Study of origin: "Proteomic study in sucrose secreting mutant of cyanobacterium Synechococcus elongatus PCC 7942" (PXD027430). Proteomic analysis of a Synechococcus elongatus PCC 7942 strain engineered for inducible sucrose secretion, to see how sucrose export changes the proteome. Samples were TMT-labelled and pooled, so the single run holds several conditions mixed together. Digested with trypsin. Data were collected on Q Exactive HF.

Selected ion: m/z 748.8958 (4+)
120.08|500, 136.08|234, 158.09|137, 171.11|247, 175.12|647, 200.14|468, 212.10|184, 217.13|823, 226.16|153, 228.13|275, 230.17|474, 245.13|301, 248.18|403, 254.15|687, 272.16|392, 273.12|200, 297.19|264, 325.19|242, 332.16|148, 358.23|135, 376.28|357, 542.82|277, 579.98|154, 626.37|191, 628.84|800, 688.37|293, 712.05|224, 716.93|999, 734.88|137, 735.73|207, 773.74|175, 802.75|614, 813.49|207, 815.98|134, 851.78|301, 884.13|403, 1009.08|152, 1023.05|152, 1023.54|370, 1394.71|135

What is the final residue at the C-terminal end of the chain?
R (arginine).

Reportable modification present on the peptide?
The answer is no.

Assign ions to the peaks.
ion	m/z
y(1)	175.12
y(7)	813.49
y(9)++	542.82
y(11)++	628.84
y(13)++	734.88
y(15)+++	579.98
y(18)+++	688.37
y(19)+++	712.05
y(20)+++	735.73
y(21)+++	773.74
y(22)+++	802.75
y(23)+++	851.78
y(24)+++	884.13
b(2)	171.11
b(3)	272.16
y(1)-NH3	158.09
y(18)-H2O++	1023.05
y(18)-NH3++	1023.54
b(3)-H2O	254.15
b(4)-H2O	325.19
internal QV-CO	200.14
internal PF-CO	217.13
internal QV	228.13
internal PF	245.13
internal SNA	273.12
internal PFS	332.16
immonium F	120.08

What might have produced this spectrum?
LGTAPFSNAAPVELRPDGDRDQVQAVIR, firm